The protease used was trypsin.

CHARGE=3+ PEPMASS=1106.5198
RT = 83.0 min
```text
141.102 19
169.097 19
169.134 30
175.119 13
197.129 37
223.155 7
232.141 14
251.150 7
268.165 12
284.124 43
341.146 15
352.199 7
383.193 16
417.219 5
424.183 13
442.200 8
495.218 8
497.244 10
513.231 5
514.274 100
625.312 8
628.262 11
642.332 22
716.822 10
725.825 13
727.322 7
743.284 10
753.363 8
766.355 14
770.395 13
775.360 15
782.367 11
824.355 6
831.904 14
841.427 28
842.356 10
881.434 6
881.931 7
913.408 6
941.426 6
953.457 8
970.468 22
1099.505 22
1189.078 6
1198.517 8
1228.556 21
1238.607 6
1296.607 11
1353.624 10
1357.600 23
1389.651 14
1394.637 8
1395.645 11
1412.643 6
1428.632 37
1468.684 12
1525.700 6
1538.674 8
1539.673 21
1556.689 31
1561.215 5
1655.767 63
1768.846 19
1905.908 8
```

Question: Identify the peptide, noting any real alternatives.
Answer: VPADGTADDVAADLTHIVQAEEEEAQQPGQGR (high, 99%)

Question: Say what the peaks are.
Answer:
- internal-PA-28, 141.102
- internal-PA, 169.097
- a2, 169.134
- y1, 175.119
- b2, 197.129
- internal-HI-28, 223.155
- y2, 232.141
- internal-HI, 251.150
- b3, 268.165
- internal-PAD, 284.124
- internal-PADG, 341.146
- internal-LTH, 352.199
- b4, 383.193
- y4, 417.219
- y5-17, 497.244
- internal-PADGTA, 513.231
- y5, 514.274
- y6-17, 625.312
- y6, 642.332
- b8, 727.322
- y7-17, 753.363
- b16-18^2, 766.355
- y7, 770.395
- b16^2, 775.360
- b17^2, 831.904
- y8, 841.427
- b9, 842.356
- b18^2, 881.434
- b18^2 isotope, 881.931
- b10, 941.426
- y17^2, 953.457
- y9, 970.468
- y10, 1099.505
- y22^2, 1189.078
- b13, 1198.517
- y11, 1228.556
- y23^2, 1238.607
- y25^2, 1353.624
- y12, 1357.600
- b15-18, 1394.637
- b15-18 isotope, 1395.645
- b15, 1412.643
- y13, 1428.632
- y29^2, 1525.700
- y14-18, 1538.674
- y14-17, 1539.673
- y14, 1556.689
- y30^2, 1561.215
- y15, 1655.767
- y16, 1768.846
- y17, 1905.908

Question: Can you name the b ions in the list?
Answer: b2, b3, b4, b8, b9, b10, b13, b15, b16, b17 and b18.

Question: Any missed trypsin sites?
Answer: There are none.

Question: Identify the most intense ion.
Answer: Identity of m/z 514.274: y5 - the last 5 residues (PGQGR), charge 1+.